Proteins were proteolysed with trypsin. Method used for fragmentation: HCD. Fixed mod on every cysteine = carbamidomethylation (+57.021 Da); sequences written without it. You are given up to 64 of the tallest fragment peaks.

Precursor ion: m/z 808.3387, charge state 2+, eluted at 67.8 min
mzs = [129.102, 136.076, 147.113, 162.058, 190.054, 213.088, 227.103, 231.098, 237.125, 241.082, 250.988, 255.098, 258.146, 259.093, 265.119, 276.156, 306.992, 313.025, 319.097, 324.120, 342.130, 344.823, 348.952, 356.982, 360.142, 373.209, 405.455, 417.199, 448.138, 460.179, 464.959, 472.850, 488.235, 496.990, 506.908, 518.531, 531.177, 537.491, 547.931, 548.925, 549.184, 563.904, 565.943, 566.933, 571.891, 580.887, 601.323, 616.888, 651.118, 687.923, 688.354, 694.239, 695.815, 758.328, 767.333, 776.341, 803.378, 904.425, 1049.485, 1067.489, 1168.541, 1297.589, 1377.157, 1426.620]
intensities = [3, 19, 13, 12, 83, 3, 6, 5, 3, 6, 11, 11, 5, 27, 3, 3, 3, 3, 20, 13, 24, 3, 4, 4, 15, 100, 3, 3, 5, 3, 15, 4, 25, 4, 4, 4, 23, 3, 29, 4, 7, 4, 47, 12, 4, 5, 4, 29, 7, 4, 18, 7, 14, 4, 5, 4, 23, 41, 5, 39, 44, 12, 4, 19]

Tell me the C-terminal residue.
Lysine, i.e. K.

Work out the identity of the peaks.
m/z 147.113: y1
m/z 276.156: y2
m/z 373.209: y3
m/z 488.235: y4
m/z 601.323: y5
m/z 688.354: y6
m/z 803.378: y7
m/z 904.425: y8
m/z 1067.489: y9
m/z 1168.541: y10
m/z 1297.589: y11
m/z 1426.620: y12
m/z 190.054: b1
m/z 319.097: b2
m/z 448.138: b3
m/z 549.184: b4
m/z 129.102: y1-H2O
m/z 258.146: y2-H2O
m/z 1049.485: y9-H2O
m/z 255.098: b2-CH4SO
m/z 531.177: b4-H2O
m/z 694.239: b5-H2O
m/z 162.058: a1
m/z 776.341: precursor-CH4SO 2+
m/z 213.088: internal DP
m/z 227.103: internal PE
m/z 231.098: internal ET
m/z 237.125: internal TY-CO
m/z 241.082: internal EE-H2O
m/z 259.093: internal EE
m/z 265.119: internal TY
m/z 324.120: internal DPE-H2O
m/z 342.130: internal DPE
m/z 360.142: internal EET
m/z 417.199: internal TDSL
m/z 136.076: imm Y

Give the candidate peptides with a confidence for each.
[Acetyl]-M[Oxidation]EETYTDSLDPEK (99%)

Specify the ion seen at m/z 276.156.
It is y2 at m/z 276.156: the last 2 residues (EK), charge 1+.

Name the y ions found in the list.
y1, y2, y3, y4, y5, y6, y7, y8, y9, y10, y11 and y12.

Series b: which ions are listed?
b1, b2, b3 and b4.